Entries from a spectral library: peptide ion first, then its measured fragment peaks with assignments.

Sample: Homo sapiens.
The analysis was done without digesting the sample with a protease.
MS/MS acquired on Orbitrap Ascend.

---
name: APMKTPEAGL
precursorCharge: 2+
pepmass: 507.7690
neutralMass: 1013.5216
peaks:
  - [110.071, 15]
  - [120.081, 7]
  - [132.102, 13, "y1+"]
  - [150.059, 8]
  - [157.098, 8]
  - [185.092, 13]
  - [189.124, 13, "y2+"]
  - [208.108, 9]
  - [209.092, 14]
  - [243.134, 15]
  - [260.107, 9]
  - [303.145, 11]
  - [334.143, 32]
  - [357.159, 8]
  - [411.223, 38]
  - [416.699, 13]
  - [420.109, 7]
  - [425.707, 8]
  - [428.146, 35]
  - [465.139, 19]
  - [468.190, 7]
  - [486.257, 7, "y5+"]
  - [548.247, 36]
  - [659.277, 10]
  - [665.309, 26]
  - [677.294, 10]
  - [683.317, 13]
  - [695.337, 16]
  - [715.403, 12, "y7+"]
  - [717.391, 20]
  - [755.378, 13, "b7+"]
  - [790.373, 19]
  - [814.402, 10]
  - [826.413, 10, "b8+"]
  - [846.438, 22, "y8+"]
  - [849.394, 8]
  - [883.435, 9, "b9+"]
  - [943.489, 54, "y9+"]
  - [997.473, 100]
  - [1014.591, 45]
Posterior probability: 0.99

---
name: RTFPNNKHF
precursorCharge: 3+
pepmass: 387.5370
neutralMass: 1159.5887
peaks:
  - [110.071, 50, "imm(H)"]
  - [120.081, 97, "imm(F)"]
  - [129.102, 33]
  - [136.076, 19]
  - [159.092, 7]
  - [166.087, 14, "y1+"]
  - [175.087, 9]
  - [187.108, 6]
  - [188.071, 11]
  - [212.103, 6, "int. PN"]
  - [214.130, 10]
  - [230.162, 7, "a2+"]
  - [231.124, 36]
  - [258.156, 24, "b2+"]
  - [285.135, 12, "y2-H2O+"]
  - [303.146, 31, "y2+"]
  - [307.134, 19]
  - [312.162, 6]
  - [323.820, 5]
  - [342.153, 5]
  - [343.173, 14]
  - [352.160, 5]
  - [355.071, 13]
  - [361.200, 12]
  - [370.179, 7, "y6-NH3++"]
  - [376.207, 6]
  - [377.230, 41, "a3+"]
  - [378.693, 7, "y6++"]
  - [381.861, 10, "precursor-NH3+++"]
  - [385.258, 6]
  - [405.225, 100, "b3+"]
  - [489.760, 6]
  - [545.283, 11, "y4+"]
  - [588.326, 6]
  - [642.302, 8, "y5-NH3+"]
  - [659.326, 9, "y5+"]
  - [731.360, 6]
  - [747.387, 12]
  - [858.458, 10, "b7+"]
  - [977.511, 34, "b8-H2O+"]
Posterior probability: 0.99

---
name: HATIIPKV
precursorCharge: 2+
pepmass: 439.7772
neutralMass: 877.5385
peaks:
  - [110.071, 29, "imm(H)"]
  - [129.102, 44]
  - [136.076, 3]
  - [136.087, 3]
  - [181.109, 12, "a2+"]
  - [187.144, 2]
  - [209.104, 52, "b2+"]
  - [226.155, 100, "int. PK"]
  - [229.155, 3, "y2-NH3+"]
  - [244.166, 8]
  - [246.182, 15, "y2+"]
  - [248.115, 6]
  - [268.166, 7]
  - [274.130, 2]
  - [292.141, 5, "b3-H2O+"]
  - [310.152, 19, "b3+"]
  - [325.224, 2, "y3-H2O+"]
  - [343.234, 56, "y3+"]
  - [377.230, 3]
  - [379.209, 4]
  - [395.241, 8, "a4+"]
  - [405.225, 27, "b4-H2O+"]
  - [416.225, 7]
  - [423.235, 45, "b4+"]
  - [456.319, 3, "y4+"]
  - [490.315, 6]
  - [508.325, 23, "a5+"]
  - [518.309, 27, "b5-H2O+"]
  - [536.320, 81, "b5+"]
  - [593.315, 3]
  - [666.306, 3]
  - [670.451, 8, "y6+"]
  - [709.358, 3]
  - [741.489, 6, "y7+"]
  - [763.356, 4]
  - [779.478, 34]
  - [807.339, 7]
  - [860.534, 12]
  - [878.376, 4]
  - [878.546, 46, "precursor+"]
Posterior probability: 0.99

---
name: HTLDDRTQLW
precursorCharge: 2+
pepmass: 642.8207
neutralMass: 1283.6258
peaks:
  - [110.071, 26, "imm(H)"]
  - [120.081, 6]
  - [129.103, 4]
  - [136.076, 13]
  - [159.092, 7, "imm(W)"]
  - [165.055, 4]
  - [182.081, 7]
  - [188.071, 29]
  - [195.088, 3]
  - [205.098, 13, "y1+"]
  - [231.099, 3]
  - [239.114, 15, "b2+"]
  - [306.145, 9]
  - [458.292, 3]
  - [476.303, 6]
  - [541.278, 3]
  - [607.337, 4]
  - [611.803, 4]
  - [625.357, 8]
  - [634.317, 13]
  - [653.412, 4]
  - [721.367, 5]
  - [725.356, 4]
  - [818.416, 11, "y6+"]
  - [850.405, 16]
  - [933.445, 8, "y7+"]
  - [951.455, 12]
  - [967.459, 13, "b8+"]
  - [979.450, 24]
  - [1036.480, 4]
  - [1046.528, 35, "y8+"]
  - [1052.502, 8]
  - [1062.490, 5]
  - [1080.496, 14]
  - [1080.544, 12, "b9+"]
  - [1147.574, 28, "y9+"]
  - [1157.560, 15]
  - [1205.630, 6]
  - [1266.622, 100]
  - [1284.635, 77, "precursor+"]
Posterior probability: 0.99

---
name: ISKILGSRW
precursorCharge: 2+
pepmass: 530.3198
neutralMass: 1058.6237
peaks:
  - [110.071, 7]
  - [129.102, 25]
  - [136.076, 21]
  - [145.097, 7]
  - [169.134, 6]
  - [183.149, 9]
  - [188.071, 39]
  - [197.129, 9]
  - [205.097, 10, "y1+"]
  - [211.145, 7]
  - [214.155, 6]
  - [216.135, 12]
  - [267.135, 7]
  - [329.219, 7, "b3+"]
  - [424.292, 7, "b4-H2O+"]
  - [442.302, 14, "b4+"]
  - [456.267, 10]
  - [471.279, 6]
  - [473.776, 12, "y8++"]
  - [474.274, 17]
  - [505.252, 21, "y4+"]
  - [618.336, 58, "y5+"]
  - [638.325, 14]
  - [662.371, 10]
  - [731.420, 50, "y6+"]
  - [742.383, 6]
  - [751.410, 25]
  - [798.453, 26]
  - [815.450, 8]
  - [817.423, 7]
  - [825.434, 8]
  - [826.436, 16]
  - [850.480, 11]
  - [855.468, 17]
  - [859.515, 29, "y7+"]
  - [895.518, 9]
  - [898.524, 11]
  - [946.547, 12, "y8+"]
  - [1040.559, 26]
  - [1059.634, 100, "precursor+"]
Posterior probability: 0.99

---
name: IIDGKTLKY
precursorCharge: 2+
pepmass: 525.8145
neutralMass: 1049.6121
peaks:
  - [129.102, 10]
  - [136.076, 16, "imm(Y)"]
  - [161.092, 3]
  - [165.055, 9]
  - [182.081, 18, "y1+"]
  - [188.071, 6]
  - [199.181, 48, "a2+"]
  - [205.097, 3]
  - [216.098, 4]
  - [226.118, 4]
  - [227.175, 8, "b2+"]
  - [251.103, 3]
  - [269.113, 8]
  - [286.103, 3]
  - [292.130, 3]
  - [304.115, 5]
  - [310.177, 6, "y2+"]
  - [342.202, 3, "b3+"]
  - [390.166, 3]
  - [402.198, 4, "int. DGKT"]
  - [407.193, 4]
  - [439.183, 3]
  - [460.824, 3]
  - [467.177, 6]
  - [497.273, 6]
  - [515.283, 14]
  - [528.351, 3]
  - [566.246, 3]
  - [628.365, 4, "b6+"]
  - [643.378, 20]
  - [709.425, 14, "y6+"]
  - [741.458, 5, "b7+"]
  - [756.463, 3]
  - [806.438, 5, "y7-H2O+"]
  - [824.452, 100, "y7+"]
  - [847.415, 3]
  - [887.560, 6]
  - [937.537, 40, "y8+"]
  - [1032.607, 3]
  - [1050.621, 54, "precursor+"]
Posterior probability: 0.99